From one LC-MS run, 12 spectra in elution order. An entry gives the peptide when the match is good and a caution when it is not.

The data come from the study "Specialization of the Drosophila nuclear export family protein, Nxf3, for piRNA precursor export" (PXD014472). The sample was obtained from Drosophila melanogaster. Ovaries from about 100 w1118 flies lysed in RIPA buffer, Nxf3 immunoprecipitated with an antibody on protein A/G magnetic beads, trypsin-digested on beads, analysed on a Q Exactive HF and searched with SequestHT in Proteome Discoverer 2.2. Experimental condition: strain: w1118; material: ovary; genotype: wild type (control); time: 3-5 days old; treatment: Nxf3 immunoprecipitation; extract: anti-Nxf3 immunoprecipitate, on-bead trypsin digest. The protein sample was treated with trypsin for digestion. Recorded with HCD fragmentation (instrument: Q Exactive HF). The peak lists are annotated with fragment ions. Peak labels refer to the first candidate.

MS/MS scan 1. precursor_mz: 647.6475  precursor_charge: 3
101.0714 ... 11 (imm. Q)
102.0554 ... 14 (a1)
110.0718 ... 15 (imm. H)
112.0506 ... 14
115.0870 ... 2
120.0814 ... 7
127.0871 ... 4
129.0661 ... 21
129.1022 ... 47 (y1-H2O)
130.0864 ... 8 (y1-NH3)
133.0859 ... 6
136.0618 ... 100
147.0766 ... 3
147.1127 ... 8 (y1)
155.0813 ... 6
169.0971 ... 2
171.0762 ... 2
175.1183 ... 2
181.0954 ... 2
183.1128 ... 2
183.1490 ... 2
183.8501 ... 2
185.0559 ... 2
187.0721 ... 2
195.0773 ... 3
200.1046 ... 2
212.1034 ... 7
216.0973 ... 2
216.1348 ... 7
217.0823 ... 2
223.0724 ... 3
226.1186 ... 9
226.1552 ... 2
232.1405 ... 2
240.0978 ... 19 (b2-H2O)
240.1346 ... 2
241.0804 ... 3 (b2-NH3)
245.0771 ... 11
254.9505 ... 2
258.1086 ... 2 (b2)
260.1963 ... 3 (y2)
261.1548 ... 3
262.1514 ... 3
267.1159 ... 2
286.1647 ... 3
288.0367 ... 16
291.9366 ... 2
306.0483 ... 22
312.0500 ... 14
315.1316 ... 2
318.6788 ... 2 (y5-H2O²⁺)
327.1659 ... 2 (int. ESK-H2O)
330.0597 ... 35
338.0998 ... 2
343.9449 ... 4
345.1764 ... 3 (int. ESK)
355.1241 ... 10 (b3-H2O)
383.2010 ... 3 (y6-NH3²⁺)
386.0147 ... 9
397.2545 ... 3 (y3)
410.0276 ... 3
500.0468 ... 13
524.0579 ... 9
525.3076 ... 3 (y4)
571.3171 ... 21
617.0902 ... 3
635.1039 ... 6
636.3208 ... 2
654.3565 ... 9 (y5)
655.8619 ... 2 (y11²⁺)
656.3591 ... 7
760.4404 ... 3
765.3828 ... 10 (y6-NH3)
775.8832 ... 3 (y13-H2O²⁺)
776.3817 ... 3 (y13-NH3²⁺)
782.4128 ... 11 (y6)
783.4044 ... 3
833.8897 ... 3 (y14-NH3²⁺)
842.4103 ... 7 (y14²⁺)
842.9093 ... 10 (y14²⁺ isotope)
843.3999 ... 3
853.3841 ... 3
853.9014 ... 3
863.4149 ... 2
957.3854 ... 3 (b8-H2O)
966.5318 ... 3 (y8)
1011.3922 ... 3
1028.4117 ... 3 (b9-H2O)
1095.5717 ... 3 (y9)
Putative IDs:
  EQDEESKEALQEQHLK - 99%
Mods: none; Matched intensity: 34%; Backbone bonds with an ion: 10 of 15

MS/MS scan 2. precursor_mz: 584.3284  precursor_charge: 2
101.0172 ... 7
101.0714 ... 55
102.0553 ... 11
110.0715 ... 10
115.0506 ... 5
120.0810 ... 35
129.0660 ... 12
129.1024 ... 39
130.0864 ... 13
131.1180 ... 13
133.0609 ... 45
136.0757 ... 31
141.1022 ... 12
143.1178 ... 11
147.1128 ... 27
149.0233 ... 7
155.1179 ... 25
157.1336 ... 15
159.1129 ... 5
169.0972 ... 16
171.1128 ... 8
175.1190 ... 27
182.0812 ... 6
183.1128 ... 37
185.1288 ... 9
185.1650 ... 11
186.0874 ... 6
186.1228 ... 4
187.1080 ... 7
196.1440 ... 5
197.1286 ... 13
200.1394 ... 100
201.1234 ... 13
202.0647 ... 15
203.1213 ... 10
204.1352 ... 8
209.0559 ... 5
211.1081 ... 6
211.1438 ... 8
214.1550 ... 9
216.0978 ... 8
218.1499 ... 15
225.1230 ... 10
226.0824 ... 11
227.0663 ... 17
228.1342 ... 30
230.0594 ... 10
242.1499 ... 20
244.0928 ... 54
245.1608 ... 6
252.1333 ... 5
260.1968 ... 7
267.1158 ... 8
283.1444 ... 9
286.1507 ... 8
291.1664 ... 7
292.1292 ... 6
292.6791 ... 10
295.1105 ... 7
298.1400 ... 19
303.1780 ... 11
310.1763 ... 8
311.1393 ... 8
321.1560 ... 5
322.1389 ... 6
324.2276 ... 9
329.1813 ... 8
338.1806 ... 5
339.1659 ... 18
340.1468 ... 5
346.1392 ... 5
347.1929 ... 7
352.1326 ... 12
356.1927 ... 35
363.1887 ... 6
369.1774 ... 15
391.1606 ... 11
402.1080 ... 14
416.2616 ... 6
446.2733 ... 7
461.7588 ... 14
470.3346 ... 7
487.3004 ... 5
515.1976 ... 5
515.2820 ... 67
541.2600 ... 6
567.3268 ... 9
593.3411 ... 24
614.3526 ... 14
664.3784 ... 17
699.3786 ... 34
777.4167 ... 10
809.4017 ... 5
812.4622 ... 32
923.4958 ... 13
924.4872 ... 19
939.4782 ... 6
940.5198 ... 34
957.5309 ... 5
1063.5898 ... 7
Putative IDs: not identified

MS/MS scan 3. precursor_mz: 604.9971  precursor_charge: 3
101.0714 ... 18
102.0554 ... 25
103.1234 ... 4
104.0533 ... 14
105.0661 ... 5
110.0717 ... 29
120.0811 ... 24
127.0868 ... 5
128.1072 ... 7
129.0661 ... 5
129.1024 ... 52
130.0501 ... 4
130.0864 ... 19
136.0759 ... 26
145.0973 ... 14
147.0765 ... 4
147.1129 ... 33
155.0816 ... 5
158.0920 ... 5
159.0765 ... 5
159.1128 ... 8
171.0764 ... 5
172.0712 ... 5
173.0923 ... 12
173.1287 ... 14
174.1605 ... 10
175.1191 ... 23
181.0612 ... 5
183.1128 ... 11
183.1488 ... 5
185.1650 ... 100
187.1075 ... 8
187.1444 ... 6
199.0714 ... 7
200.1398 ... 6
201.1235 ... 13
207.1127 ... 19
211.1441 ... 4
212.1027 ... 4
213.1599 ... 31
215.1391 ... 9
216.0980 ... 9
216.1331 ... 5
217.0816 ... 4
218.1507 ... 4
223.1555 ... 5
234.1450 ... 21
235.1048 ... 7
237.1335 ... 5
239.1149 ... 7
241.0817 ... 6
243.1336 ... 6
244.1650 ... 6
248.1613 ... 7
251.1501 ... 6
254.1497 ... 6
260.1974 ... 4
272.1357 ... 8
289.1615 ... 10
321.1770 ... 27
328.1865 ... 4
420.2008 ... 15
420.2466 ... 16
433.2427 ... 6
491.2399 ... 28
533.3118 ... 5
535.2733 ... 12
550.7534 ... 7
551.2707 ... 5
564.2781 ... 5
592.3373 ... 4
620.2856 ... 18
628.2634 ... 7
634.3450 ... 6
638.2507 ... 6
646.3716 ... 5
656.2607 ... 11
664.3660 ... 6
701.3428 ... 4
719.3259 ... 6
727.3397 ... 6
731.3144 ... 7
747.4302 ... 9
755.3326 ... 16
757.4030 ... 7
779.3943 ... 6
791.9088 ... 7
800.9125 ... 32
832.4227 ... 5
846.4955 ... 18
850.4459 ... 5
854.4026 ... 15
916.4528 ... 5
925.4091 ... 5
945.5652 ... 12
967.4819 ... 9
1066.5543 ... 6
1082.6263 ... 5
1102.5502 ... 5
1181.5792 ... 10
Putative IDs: unidentified

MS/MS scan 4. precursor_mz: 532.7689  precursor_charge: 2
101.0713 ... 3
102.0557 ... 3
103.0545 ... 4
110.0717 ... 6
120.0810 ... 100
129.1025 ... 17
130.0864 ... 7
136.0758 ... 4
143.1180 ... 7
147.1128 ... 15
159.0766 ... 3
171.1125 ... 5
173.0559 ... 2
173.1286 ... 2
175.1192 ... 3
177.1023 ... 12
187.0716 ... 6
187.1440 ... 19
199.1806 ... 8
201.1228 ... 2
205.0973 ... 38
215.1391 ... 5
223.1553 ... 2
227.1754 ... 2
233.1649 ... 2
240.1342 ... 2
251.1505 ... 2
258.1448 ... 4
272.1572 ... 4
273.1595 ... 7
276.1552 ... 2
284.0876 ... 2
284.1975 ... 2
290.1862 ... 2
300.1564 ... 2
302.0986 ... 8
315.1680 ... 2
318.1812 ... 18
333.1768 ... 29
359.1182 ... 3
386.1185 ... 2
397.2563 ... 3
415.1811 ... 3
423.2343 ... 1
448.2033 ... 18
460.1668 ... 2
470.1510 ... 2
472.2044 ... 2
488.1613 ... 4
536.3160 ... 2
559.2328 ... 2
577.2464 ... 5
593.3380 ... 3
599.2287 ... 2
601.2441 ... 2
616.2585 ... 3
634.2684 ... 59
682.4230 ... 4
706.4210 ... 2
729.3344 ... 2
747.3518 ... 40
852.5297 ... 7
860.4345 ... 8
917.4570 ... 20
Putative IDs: no peptide assigned

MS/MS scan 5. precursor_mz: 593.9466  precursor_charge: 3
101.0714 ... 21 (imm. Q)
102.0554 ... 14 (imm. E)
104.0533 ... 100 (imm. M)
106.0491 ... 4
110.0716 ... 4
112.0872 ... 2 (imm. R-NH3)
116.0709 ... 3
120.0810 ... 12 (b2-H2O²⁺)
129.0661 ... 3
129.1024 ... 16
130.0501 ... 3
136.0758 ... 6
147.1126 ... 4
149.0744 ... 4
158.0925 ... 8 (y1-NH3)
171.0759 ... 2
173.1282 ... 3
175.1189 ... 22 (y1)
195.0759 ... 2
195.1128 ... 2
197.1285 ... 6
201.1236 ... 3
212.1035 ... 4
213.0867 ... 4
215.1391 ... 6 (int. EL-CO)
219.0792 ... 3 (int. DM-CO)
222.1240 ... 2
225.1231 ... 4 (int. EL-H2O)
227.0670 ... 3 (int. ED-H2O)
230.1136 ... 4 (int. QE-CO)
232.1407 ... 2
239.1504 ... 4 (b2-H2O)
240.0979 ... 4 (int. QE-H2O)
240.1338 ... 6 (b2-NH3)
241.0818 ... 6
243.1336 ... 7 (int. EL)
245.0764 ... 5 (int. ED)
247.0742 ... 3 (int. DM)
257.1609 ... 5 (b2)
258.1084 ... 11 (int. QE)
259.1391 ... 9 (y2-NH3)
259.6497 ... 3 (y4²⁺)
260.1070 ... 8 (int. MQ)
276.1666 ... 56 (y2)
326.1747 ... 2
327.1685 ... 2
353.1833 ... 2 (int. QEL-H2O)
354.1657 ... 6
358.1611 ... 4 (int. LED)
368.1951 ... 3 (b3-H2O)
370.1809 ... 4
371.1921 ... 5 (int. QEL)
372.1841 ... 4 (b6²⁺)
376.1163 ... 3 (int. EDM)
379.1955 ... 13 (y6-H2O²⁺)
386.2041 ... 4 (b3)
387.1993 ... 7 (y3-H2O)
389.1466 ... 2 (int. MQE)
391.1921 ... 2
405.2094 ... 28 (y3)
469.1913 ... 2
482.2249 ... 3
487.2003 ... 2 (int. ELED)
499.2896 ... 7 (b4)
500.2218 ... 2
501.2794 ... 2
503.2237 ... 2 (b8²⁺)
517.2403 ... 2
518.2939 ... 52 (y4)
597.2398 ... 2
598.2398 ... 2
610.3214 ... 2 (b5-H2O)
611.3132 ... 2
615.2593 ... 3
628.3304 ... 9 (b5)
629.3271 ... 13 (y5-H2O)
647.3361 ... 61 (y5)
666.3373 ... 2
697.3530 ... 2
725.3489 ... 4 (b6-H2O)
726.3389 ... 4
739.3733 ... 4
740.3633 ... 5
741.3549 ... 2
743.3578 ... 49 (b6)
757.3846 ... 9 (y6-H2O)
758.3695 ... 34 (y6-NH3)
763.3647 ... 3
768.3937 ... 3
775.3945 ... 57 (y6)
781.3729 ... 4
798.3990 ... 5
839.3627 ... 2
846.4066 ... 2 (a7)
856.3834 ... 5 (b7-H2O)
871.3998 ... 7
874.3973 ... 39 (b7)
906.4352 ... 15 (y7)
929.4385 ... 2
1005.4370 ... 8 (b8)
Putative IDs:
  KQELEDMMQELETR - 99%
Mods: none; Matched intensity: 82%; Backbone bonds with an ion: 12 of 13

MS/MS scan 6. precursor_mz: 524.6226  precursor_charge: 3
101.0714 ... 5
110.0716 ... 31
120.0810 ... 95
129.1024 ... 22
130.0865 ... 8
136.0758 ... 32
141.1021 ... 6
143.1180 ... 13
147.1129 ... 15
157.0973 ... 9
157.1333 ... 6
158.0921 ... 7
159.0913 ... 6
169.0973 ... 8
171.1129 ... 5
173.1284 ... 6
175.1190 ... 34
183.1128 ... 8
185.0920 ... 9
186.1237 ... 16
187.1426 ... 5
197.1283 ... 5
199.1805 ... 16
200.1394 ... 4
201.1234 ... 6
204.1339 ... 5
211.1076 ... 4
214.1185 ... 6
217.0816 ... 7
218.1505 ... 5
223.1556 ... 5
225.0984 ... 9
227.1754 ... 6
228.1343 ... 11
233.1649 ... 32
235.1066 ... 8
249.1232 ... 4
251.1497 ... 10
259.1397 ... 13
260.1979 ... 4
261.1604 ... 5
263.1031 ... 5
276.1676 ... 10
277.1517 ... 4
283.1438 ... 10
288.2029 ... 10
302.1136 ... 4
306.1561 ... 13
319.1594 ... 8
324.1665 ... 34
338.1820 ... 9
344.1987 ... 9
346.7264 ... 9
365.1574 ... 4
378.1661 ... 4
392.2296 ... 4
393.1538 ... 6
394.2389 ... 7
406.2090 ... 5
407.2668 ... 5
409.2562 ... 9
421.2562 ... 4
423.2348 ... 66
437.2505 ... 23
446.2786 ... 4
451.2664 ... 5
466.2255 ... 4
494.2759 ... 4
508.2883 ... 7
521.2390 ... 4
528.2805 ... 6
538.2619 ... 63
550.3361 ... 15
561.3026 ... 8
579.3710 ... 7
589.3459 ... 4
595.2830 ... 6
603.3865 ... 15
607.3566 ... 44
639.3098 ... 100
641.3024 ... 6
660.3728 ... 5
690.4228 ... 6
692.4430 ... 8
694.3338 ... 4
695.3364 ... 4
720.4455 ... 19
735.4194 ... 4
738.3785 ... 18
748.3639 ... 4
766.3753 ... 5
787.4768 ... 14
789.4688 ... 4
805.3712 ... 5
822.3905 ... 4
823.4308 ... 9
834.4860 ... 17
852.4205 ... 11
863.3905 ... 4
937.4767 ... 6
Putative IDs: none found

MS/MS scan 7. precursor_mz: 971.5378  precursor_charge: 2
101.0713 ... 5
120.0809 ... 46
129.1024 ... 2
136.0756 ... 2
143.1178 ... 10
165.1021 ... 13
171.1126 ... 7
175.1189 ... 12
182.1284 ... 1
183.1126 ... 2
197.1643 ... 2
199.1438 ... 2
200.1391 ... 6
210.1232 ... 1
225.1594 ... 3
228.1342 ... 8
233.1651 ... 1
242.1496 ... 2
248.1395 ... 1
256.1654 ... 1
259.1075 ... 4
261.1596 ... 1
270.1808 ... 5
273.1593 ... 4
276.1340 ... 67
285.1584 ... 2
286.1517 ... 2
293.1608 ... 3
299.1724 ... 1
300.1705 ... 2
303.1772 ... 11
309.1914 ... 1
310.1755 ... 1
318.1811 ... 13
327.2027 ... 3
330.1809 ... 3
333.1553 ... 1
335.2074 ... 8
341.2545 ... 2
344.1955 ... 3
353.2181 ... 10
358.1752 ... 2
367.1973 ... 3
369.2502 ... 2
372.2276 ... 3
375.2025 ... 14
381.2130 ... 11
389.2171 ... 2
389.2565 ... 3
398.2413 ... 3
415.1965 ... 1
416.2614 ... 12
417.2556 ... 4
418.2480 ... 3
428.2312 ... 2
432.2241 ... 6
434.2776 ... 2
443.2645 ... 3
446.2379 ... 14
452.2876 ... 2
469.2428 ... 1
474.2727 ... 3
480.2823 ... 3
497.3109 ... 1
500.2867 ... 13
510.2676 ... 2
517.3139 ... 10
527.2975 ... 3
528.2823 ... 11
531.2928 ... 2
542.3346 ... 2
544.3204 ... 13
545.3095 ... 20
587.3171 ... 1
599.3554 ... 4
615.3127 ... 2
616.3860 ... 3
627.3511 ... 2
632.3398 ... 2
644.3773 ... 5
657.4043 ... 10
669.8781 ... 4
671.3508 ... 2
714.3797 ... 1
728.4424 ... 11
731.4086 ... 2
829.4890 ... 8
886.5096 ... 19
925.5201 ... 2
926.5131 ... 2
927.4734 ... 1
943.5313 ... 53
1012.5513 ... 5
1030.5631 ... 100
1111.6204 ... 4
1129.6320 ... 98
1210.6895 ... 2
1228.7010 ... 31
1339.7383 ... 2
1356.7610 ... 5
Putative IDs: not identified

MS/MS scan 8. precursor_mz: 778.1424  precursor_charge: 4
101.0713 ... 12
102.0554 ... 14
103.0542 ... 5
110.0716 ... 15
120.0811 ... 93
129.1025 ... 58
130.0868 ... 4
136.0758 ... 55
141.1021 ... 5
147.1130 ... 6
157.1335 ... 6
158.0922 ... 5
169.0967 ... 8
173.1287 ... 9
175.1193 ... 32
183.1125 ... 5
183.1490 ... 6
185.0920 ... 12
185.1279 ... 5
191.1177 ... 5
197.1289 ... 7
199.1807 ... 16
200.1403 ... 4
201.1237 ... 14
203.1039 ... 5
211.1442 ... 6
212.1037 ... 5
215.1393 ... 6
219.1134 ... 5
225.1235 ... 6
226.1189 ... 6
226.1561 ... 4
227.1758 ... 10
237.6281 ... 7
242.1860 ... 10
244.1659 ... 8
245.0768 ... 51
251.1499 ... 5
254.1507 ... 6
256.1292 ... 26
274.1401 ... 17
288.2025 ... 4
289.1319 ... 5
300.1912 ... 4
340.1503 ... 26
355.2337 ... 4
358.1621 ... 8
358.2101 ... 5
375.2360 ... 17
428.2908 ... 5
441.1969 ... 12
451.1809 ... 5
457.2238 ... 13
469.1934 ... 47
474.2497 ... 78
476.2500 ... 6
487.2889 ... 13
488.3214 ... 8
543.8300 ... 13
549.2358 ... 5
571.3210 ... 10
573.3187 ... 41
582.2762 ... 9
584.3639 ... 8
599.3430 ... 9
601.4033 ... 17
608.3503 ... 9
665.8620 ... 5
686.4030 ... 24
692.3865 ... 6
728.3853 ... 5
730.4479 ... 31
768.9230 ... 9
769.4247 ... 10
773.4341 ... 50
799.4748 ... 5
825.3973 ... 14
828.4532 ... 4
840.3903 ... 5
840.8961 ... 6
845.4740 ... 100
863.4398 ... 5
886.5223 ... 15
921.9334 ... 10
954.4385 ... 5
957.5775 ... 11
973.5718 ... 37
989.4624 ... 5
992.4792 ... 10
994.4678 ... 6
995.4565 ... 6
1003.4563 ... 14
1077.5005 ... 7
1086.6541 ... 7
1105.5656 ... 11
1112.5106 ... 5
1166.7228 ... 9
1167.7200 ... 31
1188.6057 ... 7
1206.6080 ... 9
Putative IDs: no confident match

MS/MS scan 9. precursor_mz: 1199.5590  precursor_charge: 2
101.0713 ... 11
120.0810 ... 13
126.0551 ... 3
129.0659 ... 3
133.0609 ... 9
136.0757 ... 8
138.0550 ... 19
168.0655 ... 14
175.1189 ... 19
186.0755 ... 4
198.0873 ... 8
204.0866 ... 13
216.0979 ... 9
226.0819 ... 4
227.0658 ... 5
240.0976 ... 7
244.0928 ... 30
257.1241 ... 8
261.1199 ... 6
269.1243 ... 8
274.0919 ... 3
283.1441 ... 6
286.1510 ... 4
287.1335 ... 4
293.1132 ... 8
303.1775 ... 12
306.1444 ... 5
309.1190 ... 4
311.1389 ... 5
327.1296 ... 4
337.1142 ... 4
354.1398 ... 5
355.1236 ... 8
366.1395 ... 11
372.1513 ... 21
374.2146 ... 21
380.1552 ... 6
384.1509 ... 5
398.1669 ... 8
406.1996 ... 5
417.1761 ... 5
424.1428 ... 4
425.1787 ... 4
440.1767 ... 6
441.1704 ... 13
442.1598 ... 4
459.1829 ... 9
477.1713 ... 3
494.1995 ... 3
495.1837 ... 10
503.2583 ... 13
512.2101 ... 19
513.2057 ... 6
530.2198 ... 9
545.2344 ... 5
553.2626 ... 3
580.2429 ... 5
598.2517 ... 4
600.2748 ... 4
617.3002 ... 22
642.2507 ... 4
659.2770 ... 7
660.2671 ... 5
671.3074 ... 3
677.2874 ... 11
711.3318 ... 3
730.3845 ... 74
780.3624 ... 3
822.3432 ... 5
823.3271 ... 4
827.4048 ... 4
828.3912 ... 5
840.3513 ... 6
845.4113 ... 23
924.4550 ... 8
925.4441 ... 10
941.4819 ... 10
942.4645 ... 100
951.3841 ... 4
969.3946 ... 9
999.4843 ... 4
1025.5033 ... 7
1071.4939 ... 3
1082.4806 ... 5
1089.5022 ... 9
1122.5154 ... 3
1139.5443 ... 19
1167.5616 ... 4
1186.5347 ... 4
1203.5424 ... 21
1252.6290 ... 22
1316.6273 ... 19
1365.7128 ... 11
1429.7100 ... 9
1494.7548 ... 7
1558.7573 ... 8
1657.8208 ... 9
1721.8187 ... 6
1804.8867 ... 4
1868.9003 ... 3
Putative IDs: unassigned

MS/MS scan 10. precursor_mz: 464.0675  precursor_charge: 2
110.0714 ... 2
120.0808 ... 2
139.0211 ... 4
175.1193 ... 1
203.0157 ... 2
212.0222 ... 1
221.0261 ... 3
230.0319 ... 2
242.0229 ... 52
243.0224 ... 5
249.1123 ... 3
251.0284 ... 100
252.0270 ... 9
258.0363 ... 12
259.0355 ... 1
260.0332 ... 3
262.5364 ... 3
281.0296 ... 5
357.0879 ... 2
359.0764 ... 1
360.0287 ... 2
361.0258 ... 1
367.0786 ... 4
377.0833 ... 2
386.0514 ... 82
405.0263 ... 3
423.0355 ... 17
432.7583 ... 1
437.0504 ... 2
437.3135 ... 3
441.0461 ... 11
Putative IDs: no confident match

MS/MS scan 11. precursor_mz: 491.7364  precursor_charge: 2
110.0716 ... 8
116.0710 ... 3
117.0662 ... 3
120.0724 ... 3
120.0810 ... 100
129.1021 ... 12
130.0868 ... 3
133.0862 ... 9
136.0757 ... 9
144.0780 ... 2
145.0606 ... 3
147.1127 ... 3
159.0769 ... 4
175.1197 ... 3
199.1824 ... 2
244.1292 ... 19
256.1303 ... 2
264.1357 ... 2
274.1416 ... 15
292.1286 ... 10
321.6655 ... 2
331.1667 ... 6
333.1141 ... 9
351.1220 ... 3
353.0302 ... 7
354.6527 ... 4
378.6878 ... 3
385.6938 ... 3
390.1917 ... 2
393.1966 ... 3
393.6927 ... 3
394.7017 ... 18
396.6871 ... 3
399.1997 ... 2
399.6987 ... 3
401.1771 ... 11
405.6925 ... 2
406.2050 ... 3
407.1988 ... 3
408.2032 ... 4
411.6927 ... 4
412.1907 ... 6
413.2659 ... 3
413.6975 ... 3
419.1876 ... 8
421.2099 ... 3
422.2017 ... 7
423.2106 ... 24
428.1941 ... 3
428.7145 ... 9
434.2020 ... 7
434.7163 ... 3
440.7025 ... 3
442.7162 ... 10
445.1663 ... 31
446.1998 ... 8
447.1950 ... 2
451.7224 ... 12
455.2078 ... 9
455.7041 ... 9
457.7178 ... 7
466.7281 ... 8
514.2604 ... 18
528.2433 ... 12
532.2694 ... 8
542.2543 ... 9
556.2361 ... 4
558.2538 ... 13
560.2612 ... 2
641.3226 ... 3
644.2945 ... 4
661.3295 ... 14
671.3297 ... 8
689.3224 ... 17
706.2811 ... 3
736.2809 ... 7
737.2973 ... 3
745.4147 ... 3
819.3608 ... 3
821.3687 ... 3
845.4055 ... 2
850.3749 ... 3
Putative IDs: no confident match

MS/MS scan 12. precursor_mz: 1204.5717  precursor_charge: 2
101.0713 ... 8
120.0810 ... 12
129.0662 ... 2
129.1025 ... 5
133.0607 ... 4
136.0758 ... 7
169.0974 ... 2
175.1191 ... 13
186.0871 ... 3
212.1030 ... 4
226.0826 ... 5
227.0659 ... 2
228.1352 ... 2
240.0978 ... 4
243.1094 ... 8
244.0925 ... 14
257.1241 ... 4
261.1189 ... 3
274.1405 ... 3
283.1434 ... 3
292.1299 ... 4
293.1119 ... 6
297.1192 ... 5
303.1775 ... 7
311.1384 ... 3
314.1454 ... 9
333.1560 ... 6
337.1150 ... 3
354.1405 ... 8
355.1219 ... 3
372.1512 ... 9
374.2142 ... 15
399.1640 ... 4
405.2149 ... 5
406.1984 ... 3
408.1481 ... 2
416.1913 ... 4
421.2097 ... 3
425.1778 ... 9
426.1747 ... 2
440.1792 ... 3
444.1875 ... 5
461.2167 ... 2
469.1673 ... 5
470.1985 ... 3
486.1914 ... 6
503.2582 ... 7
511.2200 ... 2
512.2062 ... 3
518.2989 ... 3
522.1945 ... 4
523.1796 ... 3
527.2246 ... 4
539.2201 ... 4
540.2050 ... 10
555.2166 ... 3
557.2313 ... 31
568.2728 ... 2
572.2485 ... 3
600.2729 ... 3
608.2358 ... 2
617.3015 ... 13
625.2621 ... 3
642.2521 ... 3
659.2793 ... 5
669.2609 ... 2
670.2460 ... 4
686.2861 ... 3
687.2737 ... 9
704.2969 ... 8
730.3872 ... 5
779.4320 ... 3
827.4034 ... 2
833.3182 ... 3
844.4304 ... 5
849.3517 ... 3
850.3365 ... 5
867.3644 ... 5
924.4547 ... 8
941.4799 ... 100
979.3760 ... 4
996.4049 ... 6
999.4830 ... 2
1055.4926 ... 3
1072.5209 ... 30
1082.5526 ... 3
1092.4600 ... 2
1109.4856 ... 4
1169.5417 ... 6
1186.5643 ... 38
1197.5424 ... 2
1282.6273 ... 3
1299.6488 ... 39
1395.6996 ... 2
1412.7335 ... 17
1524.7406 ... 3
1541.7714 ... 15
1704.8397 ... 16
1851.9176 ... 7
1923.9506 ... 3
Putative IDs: not identified